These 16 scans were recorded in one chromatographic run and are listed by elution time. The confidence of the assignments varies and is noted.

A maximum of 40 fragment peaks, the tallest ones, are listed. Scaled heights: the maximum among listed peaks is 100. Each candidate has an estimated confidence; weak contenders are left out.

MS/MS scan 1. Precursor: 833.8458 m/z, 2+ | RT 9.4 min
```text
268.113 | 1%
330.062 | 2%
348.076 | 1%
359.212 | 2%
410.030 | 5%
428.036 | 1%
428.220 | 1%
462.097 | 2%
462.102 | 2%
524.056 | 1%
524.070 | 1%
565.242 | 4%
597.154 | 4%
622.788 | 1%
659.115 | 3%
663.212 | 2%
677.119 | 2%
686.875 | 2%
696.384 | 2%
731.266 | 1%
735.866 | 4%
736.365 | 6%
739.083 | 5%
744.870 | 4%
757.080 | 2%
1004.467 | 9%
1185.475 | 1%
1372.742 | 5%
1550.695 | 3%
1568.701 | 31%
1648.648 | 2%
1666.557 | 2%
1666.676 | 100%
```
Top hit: no reliable match

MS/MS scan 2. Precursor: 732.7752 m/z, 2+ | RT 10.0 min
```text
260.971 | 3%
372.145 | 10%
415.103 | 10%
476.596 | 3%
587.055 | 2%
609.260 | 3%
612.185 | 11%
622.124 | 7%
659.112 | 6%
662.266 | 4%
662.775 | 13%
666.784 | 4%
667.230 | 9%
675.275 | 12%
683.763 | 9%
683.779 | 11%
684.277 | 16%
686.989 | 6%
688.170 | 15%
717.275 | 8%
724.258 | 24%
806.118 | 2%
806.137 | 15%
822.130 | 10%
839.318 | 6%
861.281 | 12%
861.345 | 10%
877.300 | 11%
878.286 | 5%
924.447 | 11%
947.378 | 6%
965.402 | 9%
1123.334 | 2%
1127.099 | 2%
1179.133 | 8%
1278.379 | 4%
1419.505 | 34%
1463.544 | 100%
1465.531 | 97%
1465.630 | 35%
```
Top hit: EAS(+79.97)LADNNT(+79.97)DVR, 0.35
Annotated peaks: b6+ 667.230, precursor-H3PO4++ 683.779, y5+ 684.277, precursor-NH3++ 724.258, b8-H2O+ 877.300, b8-NH3+ 878.286

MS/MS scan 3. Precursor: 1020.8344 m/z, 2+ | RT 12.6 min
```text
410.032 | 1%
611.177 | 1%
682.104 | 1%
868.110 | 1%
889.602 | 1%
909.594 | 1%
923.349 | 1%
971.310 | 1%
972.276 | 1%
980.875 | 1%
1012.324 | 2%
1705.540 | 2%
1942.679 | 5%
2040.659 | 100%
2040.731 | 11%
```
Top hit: unidentified

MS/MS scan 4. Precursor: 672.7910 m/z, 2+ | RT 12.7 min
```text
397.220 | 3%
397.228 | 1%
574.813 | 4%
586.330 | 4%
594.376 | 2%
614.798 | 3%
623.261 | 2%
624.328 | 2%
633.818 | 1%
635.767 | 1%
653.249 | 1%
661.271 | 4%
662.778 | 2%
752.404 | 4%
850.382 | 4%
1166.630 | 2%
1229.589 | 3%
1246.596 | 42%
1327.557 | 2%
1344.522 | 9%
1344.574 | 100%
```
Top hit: no reliable match

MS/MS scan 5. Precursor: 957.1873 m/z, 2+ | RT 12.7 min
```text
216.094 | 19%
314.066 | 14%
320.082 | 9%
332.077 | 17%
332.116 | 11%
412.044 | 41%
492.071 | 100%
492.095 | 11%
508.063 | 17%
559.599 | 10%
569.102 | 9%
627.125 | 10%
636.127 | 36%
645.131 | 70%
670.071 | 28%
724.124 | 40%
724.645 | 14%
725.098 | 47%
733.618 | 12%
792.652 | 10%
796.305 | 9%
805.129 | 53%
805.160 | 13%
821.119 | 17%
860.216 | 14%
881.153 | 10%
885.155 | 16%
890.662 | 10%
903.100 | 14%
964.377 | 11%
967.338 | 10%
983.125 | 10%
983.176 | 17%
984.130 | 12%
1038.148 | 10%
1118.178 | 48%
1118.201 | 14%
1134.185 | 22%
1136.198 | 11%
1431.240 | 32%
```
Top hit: unknown

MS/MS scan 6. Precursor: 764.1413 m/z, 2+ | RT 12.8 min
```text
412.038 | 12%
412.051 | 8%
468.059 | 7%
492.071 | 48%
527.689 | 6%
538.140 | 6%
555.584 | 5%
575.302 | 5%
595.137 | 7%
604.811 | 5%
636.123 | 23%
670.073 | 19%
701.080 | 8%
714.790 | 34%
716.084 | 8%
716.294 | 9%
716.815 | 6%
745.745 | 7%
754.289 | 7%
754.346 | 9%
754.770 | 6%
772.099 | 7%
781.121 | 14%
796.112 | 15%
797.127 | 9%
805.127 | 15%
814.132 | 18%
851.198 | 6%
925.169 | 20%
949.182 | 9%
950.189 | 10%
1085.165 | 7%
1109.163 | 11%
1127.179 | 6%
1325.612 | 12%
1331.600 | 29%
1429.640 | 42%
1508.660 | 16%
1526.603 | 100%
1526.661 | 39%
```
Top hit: no reliable match

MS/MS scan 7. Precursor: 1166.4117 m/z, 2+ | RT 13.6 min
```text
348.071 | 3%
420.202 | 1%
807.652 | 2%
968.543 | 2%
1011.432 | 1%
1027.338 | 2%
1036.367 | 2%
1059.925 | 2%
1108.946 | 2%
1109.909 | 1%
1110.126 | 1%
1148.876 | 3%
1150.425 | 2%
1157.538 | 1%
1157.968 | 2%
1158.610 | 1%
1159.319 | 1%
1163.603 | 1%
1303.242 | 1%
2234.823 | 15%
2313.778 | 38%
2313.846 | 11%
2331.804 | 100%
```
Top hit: no reliable match

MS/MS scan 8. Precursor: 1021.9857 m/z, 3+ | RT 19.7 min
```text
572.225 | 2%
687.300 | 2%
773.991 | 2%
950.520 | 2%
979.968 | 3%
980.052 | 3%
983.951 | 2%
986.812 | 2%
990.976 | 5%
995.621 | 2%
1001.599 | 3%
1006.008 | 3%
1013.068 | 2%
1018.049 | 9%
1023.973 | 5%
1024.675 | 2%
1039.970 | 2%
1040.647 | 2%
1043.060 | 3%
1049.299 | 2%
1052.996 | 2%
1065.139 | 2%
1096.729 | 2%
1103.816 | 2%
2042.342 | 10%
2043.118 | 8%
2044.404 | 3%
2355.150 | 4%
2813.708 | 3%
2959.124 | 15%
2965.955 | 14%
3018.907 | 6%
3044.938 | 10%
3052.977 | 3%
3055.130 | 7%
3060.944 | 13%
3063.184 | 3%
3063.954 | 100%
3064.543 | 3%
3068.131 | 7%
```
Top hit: unidentified

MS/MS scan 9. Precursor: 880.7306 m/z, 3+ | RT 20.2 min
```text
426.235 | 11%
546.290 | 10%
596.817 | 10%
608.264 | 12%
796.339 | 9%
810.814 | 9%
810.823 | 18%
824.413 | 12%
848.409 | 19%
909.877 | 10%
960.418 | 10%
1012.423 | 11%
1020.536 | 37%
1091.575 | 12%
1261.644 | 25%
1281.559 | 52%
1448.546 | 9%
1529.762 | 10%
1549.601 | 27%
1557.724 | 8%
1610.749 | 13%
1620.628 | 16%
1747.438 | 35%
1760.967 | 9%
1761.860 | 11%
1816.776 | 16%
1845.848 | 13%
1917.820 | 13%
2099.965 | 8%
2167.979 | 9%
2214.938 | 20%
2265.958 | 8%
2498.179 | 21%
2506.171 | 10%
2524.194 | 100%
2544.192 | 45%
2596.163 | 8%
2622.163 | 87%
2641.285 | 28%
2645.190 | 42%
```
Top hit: not identified

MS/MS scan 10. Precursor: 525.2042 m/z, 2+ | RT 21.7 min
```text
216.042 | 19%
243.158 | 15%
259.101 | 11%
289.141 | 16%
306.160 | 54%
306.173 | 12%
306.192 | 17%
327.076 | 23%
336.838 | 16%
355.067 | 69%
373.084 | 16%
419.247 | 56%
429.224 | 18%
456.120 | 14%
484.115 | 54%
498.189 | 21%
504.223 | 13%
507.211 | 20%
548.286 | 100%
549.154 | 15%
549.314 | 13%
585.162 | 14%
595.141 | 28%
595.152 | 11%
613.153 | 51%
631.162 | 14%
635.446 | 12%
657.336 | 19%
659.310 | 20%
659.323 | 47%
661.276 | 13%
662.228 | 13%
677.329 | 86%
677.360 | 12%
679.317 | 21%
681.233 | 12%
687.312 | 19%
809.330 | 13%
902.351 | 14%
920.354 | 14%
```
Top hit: EY(+79.97)EEIMR, 0.90
Modifications: phosphorylation on Y2 | Elemental formula: C41H65N10O18PS | Explained intensity: 58% | Bond coverage: 5 of 6 | Protein match: Nucleolar transcription factor 1 (UBTF, P17480) | Organism: Homo sapiens | Residues whose order the peaks leave open: M6-R7
Annotated peaks: Imm-Y(ph) 216.042, y2+ 306.160, b2-H2O+ 355.067, b2+ 373.084, y3+ 419.247, b3-H2O+ 484.115, y4+ 548.286, b4-H2O+ 613.153, b4+ 631.162, y5-H2O+ 659.323, y5+ 677.329, y6-H2O+ 902.351, y6+ 920.354

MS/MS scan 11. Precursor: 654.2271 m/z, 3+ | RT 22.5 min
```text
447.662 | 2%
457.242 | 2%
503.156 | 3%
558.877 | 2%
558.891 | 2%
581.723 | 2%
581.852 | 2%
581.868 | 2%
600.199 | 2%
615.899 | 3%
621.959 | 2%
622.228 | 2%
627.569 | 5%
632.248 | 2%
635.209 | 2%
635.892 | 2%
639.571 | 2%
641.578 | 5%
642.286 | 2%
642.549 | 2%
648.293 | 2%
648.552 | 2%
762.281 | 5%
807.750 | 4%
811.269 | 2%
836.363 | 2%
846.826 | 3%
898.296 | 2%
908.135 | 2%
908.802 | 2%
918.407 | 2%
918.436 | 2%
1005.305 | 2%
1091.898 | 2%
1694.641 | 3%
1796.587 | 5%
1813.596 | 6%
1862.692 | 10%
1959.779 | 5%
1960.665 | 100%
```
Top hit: FPNGS(+79.97)PSSWC(+57.02)C(+57.02)S(+79.97)VC(+57.02)R, 0.30
Annotated peaks: precursor-NH3+++ 648.552, y14-H2O++ 898.296, y14-NH3+ 1796.587, y14+ 1813.596, precursor+ 1960.665

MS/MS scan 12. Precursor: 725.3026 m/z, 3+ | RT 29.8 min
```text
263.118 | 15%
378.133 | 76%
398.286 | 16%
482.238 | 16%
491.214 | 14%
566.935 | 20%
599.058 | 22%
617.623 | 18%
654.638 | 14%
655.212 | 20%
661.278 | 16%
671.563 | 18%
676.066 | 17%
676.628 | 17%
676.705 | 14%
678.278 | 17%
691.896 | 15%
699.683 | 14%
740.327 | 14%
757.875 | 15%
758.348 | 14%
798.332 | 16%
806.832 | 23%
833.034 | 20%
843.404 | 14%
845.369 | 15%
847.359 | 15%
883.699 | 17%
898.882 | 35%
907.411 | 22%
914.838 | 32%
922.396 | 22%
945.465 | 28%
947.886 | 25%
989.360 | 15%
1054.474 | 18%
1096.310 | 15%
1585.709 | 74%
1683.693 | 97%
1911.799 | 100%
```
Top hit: none found

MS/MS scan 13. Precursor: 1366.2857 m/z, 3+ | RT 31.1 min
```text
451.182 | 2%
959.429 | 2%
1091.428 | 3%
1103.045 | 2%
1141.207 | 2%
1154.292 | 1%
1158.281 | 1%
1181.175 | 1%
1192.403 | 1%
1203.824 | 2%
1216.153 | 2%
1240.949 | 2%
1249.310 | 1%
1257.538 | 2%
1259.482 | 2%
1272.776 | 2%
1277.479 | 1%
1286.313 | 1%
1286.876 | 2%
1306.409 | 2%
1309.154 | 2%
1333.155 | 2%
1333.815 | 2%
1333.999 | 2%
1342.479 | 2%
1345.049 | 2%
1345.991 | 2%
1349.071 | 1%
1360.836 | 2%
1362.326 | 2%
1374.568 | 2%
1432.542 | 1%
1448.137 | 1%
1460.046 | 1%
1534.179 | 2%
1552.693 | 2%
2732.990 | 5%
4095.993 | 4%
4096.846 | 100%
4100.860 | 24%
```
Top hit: not identified

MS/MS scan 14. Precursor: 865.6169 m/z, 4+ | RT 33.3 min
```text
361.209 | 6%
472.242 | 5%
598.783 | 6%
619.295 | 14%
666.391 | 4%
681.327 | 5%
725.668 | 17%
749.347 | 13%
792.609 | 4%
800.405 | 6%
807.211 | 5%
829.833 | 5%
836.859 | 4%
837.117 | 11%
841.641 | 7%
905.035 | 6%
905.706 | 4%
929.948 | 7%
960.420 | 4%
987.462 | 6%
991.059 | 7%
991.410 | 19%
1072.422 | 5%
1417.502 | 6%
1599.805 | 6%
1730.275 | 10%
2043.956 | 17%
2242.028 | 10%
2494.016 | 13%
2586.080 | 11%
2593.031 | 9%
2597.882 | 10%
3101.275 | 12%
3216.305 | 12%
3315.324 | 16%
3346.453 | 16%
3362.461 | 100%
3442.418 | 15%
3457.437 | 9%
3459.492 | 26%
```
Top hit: unknown

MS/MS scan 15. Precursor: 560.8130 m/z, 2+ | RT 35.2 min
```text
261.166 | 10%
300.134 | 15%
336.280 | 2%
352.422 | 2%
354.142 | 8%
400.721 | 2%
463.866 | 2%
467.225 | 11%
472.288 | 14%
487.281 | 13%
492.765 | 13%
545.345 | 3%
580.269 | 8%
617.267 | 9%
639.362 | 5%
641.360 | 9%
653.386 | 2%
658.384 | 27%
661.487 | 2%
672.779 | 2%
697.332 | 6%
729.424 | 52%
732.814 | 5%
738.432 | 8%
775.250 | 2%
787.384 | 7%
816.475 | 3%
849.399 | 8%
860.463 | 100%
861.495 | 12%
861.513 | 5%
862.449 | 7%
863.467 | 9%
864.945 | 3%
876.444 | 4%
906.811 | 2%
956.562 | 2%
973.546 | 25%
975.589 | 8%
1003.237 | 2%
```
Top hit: unassigned

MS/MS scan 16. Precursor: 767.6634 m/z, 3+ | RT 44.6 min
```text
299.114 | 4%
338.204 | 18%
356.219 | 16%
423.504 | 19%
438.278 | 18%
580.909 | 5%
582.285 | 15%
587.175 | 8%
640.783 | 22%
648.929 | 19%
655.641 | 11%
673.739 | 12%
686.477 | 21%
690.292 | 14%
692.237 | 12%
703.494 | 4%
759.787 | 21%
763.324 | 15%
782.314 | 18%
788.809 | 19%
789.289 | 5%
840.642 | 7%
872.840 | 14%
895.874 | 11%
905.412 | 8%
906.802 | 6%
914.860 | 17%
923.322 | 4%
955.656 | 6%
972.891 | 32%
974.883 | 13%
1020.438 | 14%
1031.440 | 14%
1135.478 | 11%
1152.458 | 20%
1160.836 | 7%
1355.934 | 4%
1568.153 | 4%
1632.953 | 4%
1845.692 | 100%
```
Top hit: no peptide assigned

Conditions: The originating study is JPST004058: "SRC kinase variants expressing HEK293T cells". The material is from Homo sapiens. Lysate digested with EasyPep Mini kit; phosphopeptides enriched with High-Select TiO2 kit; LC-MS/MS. Experimental condition: strain: HEK293T; material: cell lysate; extract: TiO2 phosphopeptide enrichment. The peptides result from digestion with trypsin.